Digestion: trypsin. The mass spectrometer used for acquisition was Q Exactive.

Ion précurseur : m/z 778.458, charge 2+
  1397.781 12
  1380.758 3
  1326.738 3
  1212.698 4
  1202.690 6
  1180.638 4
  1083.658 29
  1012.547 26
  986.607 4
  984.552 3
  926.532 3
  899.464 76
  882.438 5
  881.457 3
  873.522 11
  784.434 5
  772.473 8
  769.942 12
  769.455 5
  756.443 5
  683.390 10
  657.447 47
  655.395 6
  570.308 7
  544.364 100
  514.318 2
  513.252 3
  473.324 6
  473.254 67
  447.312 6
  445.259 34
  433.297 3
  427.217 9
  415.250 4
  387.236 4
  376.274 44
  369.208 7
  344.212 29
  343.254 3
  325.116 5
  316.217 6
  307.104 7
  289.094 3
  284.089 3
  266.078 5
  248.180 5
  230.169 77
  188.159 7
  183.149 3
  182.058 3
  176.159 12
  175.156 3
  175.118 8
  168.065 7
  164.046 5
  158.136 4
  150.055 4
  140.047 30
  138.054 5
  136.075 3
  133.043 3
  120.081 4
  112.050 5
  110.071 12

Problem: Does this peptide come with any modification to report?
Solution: Yes. Mods: a TMT 6/10/11-plex tag on the N-terminus and a TMT 6/10/11-plex tag on K10.

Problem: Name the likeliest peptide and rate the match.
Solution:
1) (tmt)-NEPLTDIPAK(tmt) (0.99)

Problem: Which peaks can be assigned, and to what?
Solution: 376.274: y1; 447.312: y2; 544.364: y3; 657.447: y4; 772.473: y5; 873.522: y6; 986.607: y7; 1083.658: y8; 1212.698: y9; 344.212: b1; 473.254: b2; 570.308: b3; 683.390: b4; 784.434: b5; 899.464: b6; 1012.547: b7; 1180.638: b9; 881.457: b6-H2O; 882.438: b6-NH3; 316.217: a1; 445.259: a2; 655.395: a4; 756.443: a5; 984.552: a7; 769.455: parent-H2O++; 769.942: parent-NH3++; 427.217: int(PLTD); 230.169: whole tag

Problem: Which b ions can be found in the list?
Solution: b1, b2, b3, b4, b5, b6, b7 and b9.